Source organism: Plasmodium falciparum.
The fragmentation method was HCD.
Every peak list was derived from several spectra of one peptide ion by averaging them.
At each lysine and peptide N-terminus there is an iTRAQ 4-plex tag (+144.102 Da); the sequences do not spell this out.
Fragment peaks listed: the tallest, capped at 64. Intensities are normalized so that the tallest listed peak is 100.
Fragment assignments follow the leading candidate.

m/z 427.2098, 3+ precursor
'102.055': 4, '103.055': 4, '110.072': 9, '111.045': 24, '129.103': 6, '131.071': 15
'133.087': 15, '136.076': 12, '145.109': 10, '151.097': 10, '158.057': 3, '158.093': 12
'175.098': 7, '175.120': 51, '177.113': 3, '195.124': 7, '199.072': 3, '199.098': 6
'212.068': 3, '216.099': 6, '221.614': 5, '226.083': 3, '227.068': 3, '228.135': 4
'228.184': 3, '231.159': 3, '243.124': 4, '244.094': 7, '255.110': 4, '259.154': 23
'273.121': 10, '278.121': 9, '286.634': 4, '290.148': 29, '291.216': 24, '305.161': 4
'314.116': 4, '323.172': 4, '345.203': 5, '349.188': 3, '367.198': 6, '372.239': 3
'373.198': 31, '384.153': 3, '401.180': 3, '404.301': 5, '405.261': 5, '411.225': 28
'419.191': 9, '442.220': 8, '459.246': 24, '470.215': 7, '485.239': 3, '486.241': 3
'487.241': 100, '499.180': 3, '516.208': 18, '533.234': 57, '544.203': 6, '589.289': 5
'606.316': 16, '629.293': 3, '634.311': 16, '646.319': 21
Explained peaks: y(1) +R (175.120); y(2) +D (290.148); y(3) +E (419.191); y(4) +N (533.234); y(5) +L (646.319); b(1) +N (259.154); b(2) +N (373.198); b(3) +N (487.241); b(4) +F (634.311); y(1)-NH3 (158.093); y(2)-NH3 (273.121); y(3)-H2O (401.180); y(4)-NH3 (516.208); y(5)-NH3 (629.293); b(3)-NH3 (470.215); a(1) (231.159); a(2) (345.203); a(3) (459.246); a(4) (606.316); int. NE-CO (216.099); int. NE-H2O (226.083); int. LN (228.135); int. NE (244.094); immonium E (102.055); tag ion (145.109)
ID: NNNFLNEDR
ID confidence: 0.99
Other possibilities: none in contention
Modified residues: only the fixed ones | Bonds covered: 8 of 8